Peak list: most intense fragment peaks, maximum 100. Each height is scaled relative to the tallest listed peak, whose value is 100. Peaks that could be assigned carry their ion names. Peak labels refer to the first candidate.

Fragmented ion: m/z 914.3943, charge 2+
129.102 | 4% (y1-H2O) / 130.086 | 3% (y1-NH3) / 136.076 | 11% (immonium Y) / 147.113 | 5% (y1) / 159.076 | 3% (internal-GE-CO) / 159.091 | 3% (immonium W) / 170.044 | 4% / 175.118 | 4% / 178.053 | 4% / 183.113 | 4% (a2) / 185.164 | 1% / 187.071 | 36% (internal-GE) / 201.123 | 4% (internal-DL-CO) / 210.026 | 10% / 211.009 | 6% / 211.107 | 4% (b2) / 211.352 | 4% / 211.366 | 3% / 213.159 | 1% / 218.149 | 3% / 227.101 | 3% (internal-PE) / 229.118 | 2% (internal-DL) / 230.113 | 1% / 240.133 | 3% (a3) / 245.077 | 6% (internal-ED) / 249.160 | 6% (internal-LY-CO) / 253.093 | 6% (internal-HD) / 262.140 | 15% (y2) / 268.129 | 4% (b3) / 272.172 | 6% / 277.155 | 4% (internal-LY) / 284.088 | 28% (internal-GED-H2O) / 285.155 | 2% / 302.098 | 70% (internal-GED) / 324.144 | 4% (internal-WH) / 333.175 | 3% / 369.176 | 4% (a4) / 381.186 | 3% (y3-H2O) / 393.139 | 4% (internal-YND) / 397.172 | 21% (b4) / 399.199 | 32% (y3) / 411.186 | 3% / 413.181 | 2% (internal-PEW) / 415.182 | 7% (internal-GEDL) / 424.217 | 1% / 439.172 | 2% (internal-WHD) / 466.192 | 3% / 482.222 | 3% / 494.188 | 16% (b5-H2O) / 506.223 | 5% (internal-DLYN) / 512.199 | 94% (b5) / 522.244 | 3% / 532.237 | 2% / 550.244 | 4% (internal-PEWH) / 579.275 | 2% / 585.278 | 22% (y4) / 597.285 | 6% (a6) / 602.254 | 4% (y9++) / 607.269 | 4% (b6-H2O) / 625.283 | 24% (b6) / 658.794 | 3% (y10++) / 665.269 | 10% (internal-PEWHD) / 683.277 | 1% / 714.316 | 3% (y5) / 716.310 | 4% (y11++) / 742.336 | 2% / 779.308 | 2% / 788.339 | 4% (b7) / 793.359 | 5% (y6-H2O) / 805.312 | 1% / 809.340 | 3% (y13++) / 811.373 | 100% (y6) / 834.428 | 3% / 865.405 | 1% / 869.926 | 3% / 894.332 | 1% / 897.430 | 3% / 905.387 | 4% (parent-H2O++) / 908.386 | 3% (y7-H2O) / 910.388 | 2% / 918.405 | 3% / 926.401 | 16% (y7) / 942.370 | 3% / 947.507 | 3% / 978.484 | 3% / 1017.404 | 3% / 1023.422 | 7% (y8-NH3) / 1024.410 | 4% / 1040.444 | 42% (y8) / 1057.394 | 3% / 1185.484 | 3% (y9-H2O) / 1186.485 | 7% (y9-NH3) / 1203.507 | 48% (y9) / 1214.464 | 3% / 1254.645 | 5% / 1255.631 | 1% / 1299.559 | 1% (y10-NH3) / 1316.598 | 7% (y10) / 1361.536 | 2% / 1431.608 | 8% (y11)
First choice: [Gln->pyro-Glu]-QVGEDLYNDPEWHDK [99%]
Formula: C81H110N20O29; Theoretical neutral mass: 1826.7748 Da; Precursor mass error: -0.4 ppm; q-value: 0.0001; Organism: Synechocystis sp.; Residues whose order the peaks leave open: Q1-V2

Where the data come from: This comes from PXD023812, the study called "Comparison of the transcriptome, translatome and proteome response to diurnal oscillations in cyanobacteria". The biological material was derived from Synechocystis sp. PCC 6803 substr. GT-I. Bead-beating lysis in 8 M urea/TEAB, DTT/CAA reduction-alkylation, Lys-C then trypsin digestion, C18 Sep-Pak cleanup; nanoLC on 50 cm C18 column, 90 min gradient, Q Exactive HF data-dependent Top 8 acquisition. Sample details: strain: PCC 6803 substrain GT-I; material: cells; medium: BG-11; setting: turbidostat photobioreactor, artificial day-night light regime, 7% CO2. Proteins were subjected to digestion with trypsin. Instrument: Q Exactive HF (fragmentation by HCD).